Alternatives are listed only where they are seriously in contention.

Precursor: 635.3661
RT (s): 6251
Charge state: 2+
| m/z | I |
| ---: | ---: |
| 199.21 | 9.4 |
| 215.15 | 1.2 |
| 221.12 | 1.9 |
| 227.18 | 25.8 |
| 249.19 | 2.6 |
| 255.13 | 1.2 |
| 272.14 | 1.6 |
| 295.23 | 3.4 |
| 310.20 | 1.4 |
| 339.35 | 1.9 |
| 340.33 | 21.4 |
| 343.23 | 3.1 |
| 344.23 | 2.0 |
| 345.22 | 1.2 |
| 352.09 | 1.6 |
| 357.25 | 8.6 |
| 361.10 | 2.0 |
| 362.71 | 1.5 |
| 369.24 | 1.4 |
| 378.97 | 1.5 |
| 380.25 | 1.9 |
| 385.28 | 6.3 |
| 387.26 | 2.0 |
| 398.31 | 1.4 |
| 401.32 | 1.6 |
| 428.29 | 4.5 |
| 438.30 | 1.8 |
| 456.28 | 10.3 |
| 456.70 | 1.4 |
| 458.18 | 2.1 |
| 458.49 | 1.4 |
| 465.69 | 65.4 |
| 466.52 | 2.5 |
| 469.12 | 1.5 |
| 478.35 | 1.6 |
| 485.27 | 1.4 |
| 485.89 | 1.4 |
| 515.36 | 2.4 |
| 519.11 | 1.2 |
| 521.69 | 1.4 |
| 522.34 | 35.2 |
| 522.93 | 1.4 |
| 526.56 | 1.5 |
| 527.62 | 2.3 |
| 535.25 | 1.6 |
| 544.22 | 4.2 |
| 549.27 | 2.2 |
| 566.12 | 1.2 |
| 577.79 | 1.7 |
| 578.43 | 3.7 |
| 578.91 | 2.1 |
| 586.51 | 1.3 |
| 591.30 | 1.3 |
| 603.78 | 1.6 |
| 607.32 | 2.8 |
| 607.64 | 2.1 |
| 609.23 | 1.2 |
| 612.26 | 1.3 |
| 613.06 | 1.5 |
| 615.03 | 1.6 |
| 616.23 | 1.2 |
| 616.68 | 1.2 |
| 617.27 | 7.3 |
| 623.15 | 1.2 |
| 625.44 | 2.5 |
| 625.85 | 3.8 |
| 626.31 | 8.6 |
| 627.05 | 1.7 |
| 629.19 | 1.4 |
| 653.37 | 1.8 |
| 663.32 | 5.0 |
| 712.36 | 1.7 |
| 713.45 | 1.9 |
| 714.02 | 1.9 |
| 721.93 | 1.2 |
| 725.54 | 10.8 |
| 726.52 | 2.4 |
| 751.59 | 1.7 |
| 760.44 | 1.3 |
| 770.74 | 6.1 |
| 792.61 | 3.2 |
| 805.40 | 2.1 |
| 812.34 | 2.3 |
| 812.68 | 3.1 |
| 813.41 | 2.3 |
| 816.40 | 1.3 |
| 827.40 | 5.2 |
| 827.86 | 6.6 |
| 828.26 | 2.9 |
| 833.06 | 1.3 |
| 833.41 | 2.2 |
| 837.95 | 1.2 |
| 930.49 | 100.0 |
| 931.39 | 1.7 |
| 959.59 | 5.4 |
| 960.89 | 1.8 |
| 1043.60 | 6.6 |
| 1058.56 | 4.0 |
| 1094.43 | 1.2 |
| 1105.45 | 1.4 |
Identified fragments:
| m/z | ion |
|---|---|
| 361.10 | y2 |
| 549.27 | y4 |
| 663.32 | y5 |
| 833.41 | y7 |
| 930.49 | y8 |
| 465.69 | y8++ |
| 1043.60 | y9 |
| 522.34 | y9++ |
| 578.91 | y10++ |
| 227.18 | b2 |
| 340.33 | b3 |
| 607.32 | b6 |
| 343.23 | y2-H2O |
| 805.40 | b8-NH3 |
| 199.21 | a2 |
| 626.31 | prec-H2O++ |
| 931.39 | y8 13C |
Plausible peptides:
1) LLLPGLNTSWR | 99%
Mods: none
Theoretical neutral mass: 1268.7241 Da
Precursor mass error: -5.1 ppm
Matched intensity: 59%
Backbone bonds with an ion: 7 of 10
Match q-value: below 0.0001
Organism: Prymnesium parvum
Stretches of unproven order: G5-L6, T8-S9, W10-R11

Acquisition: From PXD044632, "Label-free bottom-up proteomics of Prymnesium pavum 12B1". Biological source: Prymnesium parvum. Conditions of this sample: strain: 12B1; material: lyophilized cell pellet; extract: tryptic peptides (urea/SDS lysate). The proteins underwent trypsin digestion. Note that the data were acquired on Orbitrap Fusion with CID fragmentation. Low-resolution MS/MS; allow 0.5 m/z on fragment masses.